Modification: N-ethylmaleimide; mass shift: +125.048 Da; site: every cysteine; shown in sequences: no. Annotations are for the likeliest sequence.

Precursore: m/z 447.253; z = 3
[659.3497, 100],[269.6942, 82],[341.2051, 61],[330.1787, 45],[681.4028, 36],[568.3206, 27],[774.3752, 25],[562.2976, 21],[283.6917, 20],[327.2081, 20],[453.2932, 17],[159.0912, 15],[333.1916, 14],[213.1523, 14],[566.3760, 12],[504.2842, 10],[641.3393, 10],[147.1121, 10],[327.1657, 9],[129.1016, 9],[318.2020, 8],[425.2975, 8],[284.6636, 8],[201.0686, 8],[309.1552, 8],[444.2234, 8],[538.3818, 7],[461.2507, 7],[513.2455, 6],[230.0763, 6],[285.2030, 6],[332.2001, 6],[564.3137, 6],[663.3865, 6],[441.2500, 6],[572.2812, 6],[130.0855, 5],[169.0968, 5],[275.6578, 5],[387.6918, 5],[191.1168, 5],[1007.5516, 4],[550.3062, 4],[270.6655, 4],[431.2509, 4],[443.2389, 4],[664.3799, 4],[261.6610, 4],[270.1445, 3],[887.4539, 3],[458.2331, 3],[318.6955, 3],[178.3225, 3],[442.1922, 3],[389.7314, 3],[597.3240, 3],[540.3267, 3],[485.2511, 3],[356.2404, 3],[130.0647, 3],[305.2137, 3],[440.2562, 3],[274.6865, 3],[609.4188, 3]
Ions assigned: 129.1016: y1-H2O; 130.0855: y1-NH3; 147.1121: y1; 159.0912: Imm-W; 169.0968: int. PA; 274.6865: b5-H2O²⁺; 283.6917: b5²⁺; 285.2030: b2; 309.1552: int. PTQ-H2O; 327.1657: int. PTQ; 330.1787: y5²⁺; 332.2001: b6-H2O²⁺; 333.1916: y2; 341.2051: b6²⁺; 387.6918: y6²⁺; 389.7314: b7²⁺; 425.2975: a4; 431.2509: b8-H2O²⁺; 440.2562: b8²⁺; 441.2500: precursor-H2O³⁺; 442.1922: int. DPTQ; 443.2389: y3-H2O; 444.2234: y3-NH3; 453.2932: b4; 461.2507: y3; 504.2842: b9²⁺; 513.2455: int. PTQW; 538.3818: a5; 562.2976: y4; 566.3760: b5; 597.3240: b10²⁺; 641.3393: y5-H2O; 659.3497: y5; 663.3865: b6-H2O; 664.3799: b6-NH3; 681.4028: b6; 774.3752: y6; 887.4539: y7
Likeliest peptide: RKPALDPTQWK
Assignment confidence: very strong, 99%
Modified residues: none
Intensity explained: 69%
Bonds covered: 8 of 10
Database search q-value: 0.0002
Stretches of unproven order: R1-K2, P3-A4

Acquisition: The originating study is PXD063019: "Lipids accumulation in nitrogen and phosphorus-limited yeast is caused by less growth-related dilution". Species listed for the study: Yarrowia lipolytica and Rhodotorula toruloides. Sample details: strain: IFO0880; material: cells; method: label-free data-dependent acquisition, Orbitrap Fusion Lumos. Protease: trypsin. Frag. method: HCD.